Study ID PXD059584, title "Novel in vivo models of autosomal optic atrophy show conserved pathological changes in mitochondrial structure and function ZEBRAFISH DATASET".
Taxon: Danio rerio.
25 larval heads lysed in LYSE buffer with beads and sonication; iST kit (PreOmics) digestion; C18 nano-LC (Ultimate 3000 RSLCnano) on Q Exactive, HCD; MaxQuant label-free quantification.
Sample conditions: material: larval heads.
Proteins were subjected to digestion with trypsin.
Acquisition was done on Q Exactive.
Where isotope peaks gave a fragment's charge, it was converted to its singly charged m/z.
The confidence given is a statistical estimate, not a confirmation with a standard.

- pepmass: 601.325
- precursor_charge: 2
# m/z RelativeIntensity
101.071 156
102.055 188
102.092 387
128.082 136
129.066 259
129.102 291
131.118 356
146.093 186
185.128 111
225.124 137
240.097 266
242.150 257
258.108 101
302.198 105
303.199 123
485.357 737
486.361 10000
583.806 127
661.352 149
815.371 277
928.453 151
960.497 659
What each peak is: 960.497 [y8], 129.102 [y1-H2O], 242.150 [b2], 102.055 [Imm-E], 101.071 [Imm-Q], 661.352 [y5], 225.124 [b2-NH3]
Suggested sequence: LQDALEEQKK
ID confidence: 60%
Neutral mass: 1200.635 Da